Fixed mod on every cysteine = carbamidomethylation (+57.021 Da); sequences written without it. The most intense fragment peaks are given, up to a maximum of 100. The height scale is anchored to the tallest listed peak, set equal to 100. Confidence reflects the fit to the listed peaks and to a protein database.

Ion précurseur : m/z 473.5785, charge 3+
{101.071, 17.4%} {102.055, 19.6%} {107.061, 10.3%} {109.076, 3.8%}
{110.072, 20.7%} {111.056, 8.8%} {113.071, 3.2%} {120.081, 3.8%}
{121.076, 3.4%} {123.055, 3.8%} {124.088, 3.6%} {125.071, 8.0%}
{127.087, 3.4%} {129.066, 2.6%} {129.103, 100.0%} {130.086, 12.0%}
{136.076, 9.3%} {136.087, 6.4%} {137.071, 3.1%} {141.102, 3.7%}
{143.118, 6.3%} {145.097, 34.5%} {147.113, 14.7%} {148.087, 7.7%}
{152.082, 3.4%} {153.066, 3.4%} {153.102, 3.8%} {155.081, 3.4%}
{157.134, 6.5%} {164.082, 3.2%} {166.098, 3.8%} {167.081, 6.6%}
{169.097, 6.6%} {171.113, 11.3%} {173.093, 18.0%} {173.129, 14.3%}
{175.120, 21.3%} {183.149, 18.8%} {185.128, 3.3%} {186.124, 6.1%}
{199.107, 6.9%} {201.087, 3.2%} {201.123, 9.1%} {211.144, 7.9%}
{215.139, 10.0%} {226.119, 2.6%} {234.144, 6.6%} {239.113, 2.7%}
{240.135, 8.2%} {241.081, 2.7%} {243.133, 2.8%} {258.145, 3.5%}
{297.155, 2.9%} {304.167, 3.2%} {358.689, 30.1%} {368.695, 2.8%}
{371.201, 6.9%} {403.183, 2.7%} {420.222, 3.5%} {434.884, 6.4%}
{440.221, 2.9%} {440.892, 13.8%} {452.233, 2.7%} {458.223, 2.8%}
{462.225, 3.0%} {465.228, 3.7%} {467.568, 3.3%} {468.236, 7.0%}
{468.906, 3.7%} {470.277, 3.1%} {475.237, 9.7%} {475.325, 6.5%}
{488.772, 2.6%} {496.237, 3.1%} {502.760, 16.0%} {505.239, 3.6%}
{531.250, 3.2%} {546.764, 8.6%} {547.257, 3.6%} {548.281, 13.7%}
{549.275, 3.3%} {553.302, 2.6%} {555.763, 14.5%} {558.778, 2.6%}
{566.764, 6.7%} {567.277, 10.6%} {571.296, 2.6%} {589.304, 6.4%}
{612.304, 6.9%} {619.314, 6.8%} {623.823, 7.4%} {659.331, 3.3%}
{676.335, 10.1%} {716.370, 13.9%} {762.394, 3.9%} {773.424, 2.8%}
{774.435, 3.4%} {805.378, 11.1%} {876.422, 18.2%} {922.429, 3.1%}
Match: TAIEKAESSNNVR
Match probability: 99%
PTMs: none
Bonds covered: 9 of 12
Observed mass: 1417.714 Da
Residues the ladder does not order: S9-V12
Annotation: 102.055 -> E immonium; 145.097 -> a2; 155.081 -> b2-H2O; 173.093 -> b2; 175.120 -> y1; 371.201 -> y3-NH3; 458.223 -> internal EKAE; 467.568 -> p-H2O^3; 502.760 -> y9^2; 558.778 -> y10-NH3^2; 567.277 -> y10^2; 571.296 -> y5-H2O; 589.304 -> y5; 623.823 -> y11^2; 659.331 -> y12^2; 676.335 -> y6; 805.378 -> y7; 876.422 -> y8

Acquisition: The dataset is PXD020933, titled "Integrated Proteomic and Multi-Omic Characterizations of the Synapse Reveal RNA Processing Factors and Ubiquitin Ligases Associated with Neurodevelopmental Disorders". The study's record names Homo sapiens and Mus musculus. Sample conditions: strain: hiPSC-derived induced neurons; material: induced neurons; time: 3 weeks; extract: postsynaptic density fraction. Proteolysis: trypsin. Instrument used: Q Exactive. Fragmentation used: HCD.